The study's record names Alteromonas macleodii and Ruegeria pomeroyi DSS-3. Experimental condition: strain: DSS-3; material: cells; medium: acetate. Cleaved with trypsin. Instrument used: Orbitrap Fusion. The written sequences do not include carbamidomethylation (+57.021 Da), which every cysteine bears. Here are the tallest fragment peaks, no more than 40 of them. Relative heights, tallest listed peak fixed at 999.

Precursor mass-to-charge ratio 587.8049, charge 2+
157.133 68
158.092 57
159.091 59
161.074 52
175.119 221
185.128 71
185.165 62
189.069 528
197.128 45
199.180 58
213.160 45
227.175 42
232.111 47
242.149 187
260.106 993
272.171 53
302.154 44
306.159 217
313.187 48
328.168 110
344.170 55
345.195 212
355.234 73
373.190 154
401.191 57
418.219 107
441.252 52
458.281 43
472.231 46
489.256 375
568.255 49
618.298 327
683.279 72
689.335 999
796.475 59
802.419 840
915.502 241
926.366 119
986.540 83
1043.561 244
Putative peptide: MGALLAEAGWR
Assignment confidence: 99%
PTMs: none | Molecular formula: C52H83N15O14S | Precursor mass error: -1.0 ppm | Matched intensity: 86% | Cleavages seen: 9 of 10 | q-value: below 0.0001 | Protein match: Cytokinin riboside 5'-monophosphate phosphoribohydrolase (SPO2337, Q5LQZ5) | Position in protein: 27-37 | Stretches of unproven order: G9-W10
Peak annotations: 175.119 (y1) | 418.219 (y3) | 489.256 (y4) | 618.298 (y5) | 689.335 (y6) | 802.419 (y7) | 915.502 (y8) | 986.540 (y9) | 1043.561 (y10) | 189.069 (b2) | 260.106 (b3) | 373.190 (b4) | 158.092 (y1-NH3) | 344.170 (y2-NH3) | 401.191 (y3-NH3) | 472.231 (y4-NH3) | 161.074 (a2) | 232.111 (a3) | 345.195 (a4) | 157.133 (internal-AL-CO) | 185.128 (internal-AL) | 199.180 (internal-LL-CO) | 227.175 (internal-LL) | 242.149 (internal-GAL) | 355.234 (internal-GALL) | 159.091 (immonium W)